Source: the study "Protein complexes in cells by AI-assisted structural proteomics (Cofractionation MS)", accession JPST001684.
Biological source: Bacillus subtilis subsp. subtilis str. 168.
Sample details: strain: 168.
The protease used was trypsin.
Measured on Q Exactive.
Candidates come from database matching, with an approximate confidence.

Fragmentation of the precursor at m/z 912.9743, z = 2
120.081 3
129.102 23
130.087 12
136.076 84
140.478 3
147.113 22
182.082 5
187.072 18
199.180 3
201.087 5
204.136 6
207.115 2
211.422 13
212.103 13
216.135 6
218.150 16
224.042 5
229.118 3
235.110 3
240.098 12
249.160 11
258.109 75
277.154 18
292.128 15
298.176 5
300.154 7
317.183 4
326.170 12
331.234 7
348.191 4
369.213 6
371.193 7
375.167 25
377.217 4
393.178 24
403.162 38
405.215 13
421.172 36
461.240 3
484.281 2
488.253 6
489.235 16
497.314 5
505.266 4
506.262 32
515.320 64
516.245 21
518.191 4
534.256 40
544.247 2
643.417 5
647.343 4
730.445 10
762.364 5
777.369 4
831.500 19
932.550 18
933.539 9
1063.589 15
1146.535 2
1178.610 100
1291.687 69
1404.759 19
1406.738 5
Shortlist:
  EGAYLIDMTTSKPSLAK (0.99)
Mods: none
Chemical formula: C80H133N19O27S
Calculated mass: 1823.9339 Da
Error: +0.1 ppm
Backbone bonds with an ion: 14 of 16
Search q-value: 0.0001
Protein: Uncharacterized oxidoreductase YkwC (ykwC, O34948)
Position in protein: 88-104
Precursor neutral mass: 1823.934 Da
Labelled peaks:
120.081 3 unknown
129.102 23 y1-H2O
130.087 12 y1-NH3
136.076 84 imm(Y)
140.478 3 unknown
147.113 22 y1
182.082 5 unknown
187.072 18 b2
199.180 3 unknown
201.087 5 unknown
204.136 6 unknown
207.115 2 AY-CO internal
211.422 13 unknown
212.103 13 unknown
216.135 6 SK internal
218.150 16 y2
224.042 5 unknown
229.118 3 ID internal
235.110 3 AY internal
240.098 12 b3-H2O
249.160 11 YL-CO internal
258.109 75 b3
277.154 18 YL internal
292.128 15 GAY internal
298.176 5 PSL internal
300.154 7 unknown
317.183 4 TSK internal
326.170 12 unknown
331.234 7 y3
348.191 4 AYL internal
369.213 6 PSLA internal
371.193 7 unknown
375.167 25 unknown
377.217 4 unknown
393.178 24 a4
403.162 38 b4-H2O
405.215 13 GAYL internal
421.172 36 b4
461.240 3 unknown
484.281 2 unknown
488.253 6 unknown
489.235 16 unknown
497.314 5 y5-H2O
505.266 4 YLID internal
506.262 32 a5
515.320 64 y5
516.245 21 b5-H2O
518.191 4 unknown
534.256 40 b5
544.247 2 unknown
643.417 5 y6
647.343 4 b6
730.445 10 y7
762.364 5 b7
777.369 4 unknown
831.500 19 y8
932.550 18 y9
933.539 9 unknown
1063.589 15 y10
1146.535 2 unknown
1178.610 100 y11
1291.687 69 y12
1404.759 19 unknown
1406.738 5 unknown